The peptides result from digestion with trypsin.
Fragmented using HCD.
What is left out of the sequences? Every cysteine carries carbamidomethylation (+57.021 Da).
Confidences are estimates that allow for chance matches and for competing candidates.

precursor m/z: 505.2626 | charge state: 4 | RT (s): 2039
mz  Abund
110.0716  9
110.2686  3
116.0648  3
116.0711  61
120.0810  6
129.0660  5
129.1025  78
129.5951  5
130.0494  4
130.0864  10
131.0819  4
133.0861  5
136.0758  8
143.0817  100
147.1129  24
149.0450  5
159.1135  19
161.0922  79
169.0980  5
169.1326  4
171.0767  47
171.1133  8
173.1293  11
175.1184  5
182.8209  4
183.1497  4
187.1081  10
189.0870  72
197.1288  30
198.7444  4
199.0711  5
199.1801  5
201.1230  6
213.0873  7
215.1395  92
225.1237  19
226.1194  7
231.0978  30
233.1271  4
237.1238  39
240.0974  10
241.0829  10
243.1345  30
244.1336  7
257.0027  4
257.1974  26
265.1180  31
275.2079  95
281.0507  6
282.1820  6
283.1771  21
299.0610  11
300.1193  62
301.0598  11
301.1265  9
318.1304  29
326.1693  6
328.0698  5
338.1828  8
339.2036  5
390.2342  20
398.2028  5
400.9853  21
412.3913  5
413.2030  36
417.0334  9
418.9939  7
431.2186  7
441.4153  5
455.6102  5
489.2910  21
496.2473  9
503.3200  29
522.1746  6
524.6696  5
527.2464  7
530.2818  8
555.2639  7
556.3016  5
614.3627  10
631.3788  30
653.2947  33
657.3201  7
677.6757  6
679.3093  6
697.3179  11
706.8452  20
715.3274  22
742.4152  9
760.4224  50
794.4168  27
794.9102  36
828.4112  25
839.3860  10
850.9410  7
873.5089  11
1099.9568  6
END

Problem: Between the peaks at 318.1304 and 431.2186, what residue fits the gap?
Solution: Gap 113.0882: leucine or isoleucine (L/I), residue mass 113.0841.

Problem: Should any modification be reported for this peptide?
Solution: Yes, list deamidation on N8.

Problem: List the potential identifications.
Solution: STELPGKN(deam)ESTIEQIDKK, probability 99%

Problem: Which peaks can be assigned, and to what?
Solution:
129.1025	y1-H2O
129.5951	y2-NH3++
130.0864	y1-NH3
147.1129	y1
161.0922	a2
171.0767	b2-H2O
187.1081	y3-NH3++
189.0870	b2
257.1974	y2-H2O
275.2079	y2
283.1771	internal PGK
300.1193	b3-H2O
318.1304	b3
390.2342	y3
398.2028	internal PGKN(deam)
413.2030	b4-H2O
431.2186	b4
503.3200	y4
527.2464	internal PGKN(deam)E
631.3788	y5
742.4152	y6-H2O
760.4224	y6
794.4168	y14++
828.4112	b8
873.5089	y7

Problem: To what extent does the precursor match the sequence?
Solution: Expected m/z 505.2627; deviation -0.1 ppm.